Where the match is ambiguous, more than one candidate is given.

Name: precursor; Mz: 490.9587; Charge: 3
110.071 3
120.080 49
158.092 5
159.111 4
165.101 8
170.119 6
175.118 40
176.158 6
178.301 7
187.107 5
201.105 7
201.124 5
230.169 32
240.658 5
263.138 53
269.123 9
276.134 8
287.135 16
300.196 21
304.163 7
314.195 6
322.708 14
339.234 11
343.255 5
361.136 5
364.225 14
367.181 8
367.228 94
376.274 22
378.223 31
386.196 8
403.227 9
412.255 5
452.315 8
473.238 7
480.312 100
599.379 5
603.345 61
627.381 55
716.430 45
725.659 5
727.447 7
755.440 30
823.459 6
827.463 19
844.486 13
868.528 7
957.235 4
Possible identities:
1. [TMT6plex]-HLFQLLSVER [near certain, 99%]
Mods: a TMT 6/10/11-plex tag on the N-terminus; Precursor error: -1.0 ppm; Bond coverage: 8 of 9; Protein match: Golgi-specific brefeldin A-resistance guanine nucleotide exchange factor 1 (Gbf1, Q6DFZ1); Position in protein: 460-469
Peak annotations:
110.071 3 [imm H]
120.080 49 [imm F]
158.092 5 [y1-NH3]
159.111 4 [int. SV-CO]
165.101 8 [?]
170.119 6 [?]
175.118 40 [y1]
176.158 6 [?]
178.301 7 [?]
187.107 5 [int. SV]
201.105 7 [?]
201.124 5 [int. LS]
230.169 32 [cleaved tag]
240.658 5 [b2(2+)]
263.138 53 [?]
269.123 9 [?]
276.134 8 [int. FQ]
287.135 16 [y2-NH3]
300.196 21 [?]
304.163 7 [y2]
314.195 6 [b3(2+)]
322.708 14 [?]
339.234 11 [a1]
343.255 5 [?]
361.136 5 [?]
364.225 14 [?]
367.181 8 [?]
367.228 94 [b1]
376.274 22 [?]
378.223 31 [b4(2+)]
386.196 8 [?]
403.227 9 [y3]
412.255 5 [?]
452.315 8 [a2]
473.238 7 [y4-NH3]
480.312 100 [b2]
599.379 5 [a3]
603.345 61 [y5]
627.381 55 [b3]
716.430 45 [y6]
725.659 5 [?]
727.447 7 [a4]
755.440 30 [b4]
823.459 6 [?]
827.463 19 [y7-NH3]
844.486 13 [y7]
868.528 7 [b5]
957.235 4 [?]

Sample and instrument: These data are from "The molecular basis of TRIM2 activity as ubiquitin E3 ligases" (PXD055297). The study's record names Homo sapiens and Mus musculus. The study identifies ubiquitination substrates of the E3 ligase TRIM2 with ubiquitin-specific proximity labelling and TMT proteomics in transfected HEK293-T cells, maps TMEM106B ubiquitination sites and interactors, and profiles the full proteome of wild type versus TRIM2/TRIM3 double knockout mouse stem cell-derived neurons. Sample details: method: TMT isobaric labelling, high pH reversed-phase fractionation, nanoLC-MS/MS DDA; fraction: fraction 7. Digested with trypsin. Peptide fragmentation: HCD.